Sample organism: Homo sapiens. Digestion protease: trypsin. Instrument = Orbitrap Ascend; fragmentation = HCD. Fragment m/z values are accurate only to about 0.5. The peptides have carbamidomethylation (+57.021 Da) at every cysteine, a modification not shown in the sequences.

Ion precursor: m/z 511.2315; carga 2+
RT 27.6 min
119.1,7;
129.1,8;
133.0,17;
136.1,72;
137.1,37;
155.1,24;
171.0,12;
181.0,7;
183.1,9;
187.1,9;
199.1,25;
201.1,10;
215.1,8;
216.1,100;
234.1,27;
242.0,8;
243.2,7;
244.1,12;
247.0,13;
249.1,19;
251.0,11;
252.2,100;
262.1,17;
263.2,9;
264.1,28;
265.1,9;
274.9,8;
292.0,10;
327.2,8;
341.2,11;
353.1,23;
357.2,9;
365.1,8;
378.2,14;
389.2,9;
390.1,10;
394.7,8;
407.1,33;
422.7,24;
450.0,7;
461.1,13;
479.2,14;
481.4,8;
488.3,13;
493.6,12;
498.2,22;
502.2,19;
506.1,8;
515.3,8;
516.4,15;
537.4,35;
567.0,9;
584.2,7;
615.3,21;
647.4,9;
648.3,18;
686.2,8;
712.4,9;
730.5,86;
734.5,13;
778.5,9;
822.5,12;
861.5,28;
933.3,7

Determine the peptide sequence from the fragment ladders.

Precursor neutral mass is 1020.448 Da (m/z 511.2315, charge state 2+).

y series read C-terminus first; origin at water plus a proton (19.018):
y(n) 155.1: +136.1 = a gap (residues unknown)
y(n) 252.2: +97.1 = P
y(n) 353.1: +100.9 = T
y(n) 516.4: +163.3 = Y
y(n) 615.3: +98.9 = V
y(n) 730.5: +115.2 = D
y(n) 861.5: +131.0 = M
From the last y ion up to MH+: 160.0 = C(+57.02)

Stepping through the b ions from the N-terminus, beginning from a proton (1.007):
b2 292.0: +291.0 = possibly C(+57.02) + M, or K/Q + Y (order not shown)
b3 407.1: +115.1 = D
b4 506.1: +99.0 = V

Putting the steps together: CMDVYTP<gap 136.1>. This is not a full sequence.

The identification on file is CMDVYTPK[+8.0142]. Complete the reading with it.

K[+8.0142] accounts for the 136.1 gap (calc. 136.109).
Whole peptide: calculated 1020.450 Da, measured 1020.448.

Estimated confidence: 0.99
Peaks accounted for:
- y_1, 155.1
- y_2, 252.2
- y_3, 353.1
- y_4, 516.4
- y_5, 615.3
- y_6, 730.5
- y_7, 861.5
- b_2, 292.0
- b_3, 407.1
- b_4, 506.1
- y_2-H2O, 234.1
- y_4-H2O, 498.2
- a_1, 133.0
- a_2, 264.1
- precursor-H2O++, 502.2
- Y immonium, 136.1